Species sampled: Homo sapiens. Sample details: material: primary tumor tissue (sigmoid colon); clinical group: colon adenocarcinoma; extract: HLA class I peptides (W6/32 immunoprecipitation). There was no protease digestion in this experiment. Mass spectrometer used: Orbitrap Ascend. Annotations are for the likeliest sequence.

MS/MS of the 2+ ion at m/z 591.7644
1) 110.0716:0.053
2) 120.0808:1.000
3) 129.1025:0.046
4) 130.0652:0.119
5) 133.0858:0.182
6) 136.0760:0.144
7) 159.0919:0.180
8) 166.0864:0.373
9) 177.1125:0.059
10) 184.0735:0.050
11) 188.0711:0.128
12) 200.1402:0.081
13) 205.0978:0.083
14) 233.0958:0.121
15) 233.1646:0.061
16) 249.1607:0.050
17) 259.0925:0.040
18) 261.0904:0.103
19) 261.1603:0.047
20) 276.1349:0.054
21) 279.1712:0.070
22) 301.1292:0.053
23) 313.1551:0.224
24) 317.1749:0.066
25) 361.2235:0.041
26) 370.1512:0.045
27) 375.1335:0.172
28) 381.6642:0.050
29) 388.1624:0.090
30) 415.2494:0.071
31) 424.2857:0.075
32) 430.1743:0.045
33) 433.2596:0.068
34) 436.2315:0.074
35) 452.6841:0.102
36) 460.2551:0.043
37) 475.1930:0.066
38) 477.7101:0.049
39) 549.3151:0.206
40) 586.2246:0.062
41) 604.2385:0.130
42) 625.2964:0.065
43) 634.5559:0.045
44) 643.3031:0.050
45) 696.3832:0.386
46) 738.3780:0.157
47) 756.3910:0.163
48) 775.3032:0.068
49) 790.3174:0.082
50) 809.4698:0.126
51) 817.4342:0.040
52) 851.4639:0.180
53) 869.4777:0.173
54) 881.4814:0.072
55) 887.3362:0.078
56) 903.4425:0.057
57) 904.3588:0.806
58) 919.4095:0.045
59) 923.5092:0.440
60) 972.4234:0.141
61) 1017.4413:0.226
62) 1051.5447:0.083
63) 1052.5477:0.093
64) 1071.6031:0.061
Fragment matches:
110.0716  immonium H
120.0808  immonium F
136.0760  immonium Y
159.0919  immonium W
166.0864  y(1)
233.0958  b(2)-18
261.1603  y(2)-18
279.1712  y(2)
301.1292  int(YH)
370.1512  b(3)-18
388.1624  b(3)
430.1743  int(EWN)
452.6841  b(7)^2
475.1930  b(4)
586.2246  b(5)-18
604.2385  b(5)
790.3174  b(6)
887.3362  b(7)-17
904.3588  b(7)
1017.4413  b(8)
Possible sequences:
  SYHSEWNLF - 0.99
Calculated mass: 1181.5142 Da | Explained intensity: 45% | Bond coverage: 6 of 8 | Source protein: Anaphase-promoting complex subunit 1 (ANAPC1, Q9H1A4) | Residues: 652-660 | Organism: Homo sapiens | Stretches of unproven order: S1-H3
Probable second peptide in the scan: MENLFINRF (2+), giving b(2) 261.0904, b(3) 375.1335, y(3) 436.2315, y(4) 549.3151, y(5) 696.3832, y(6) 809.4698, y(7) 923.5092, y(8) 1052.5477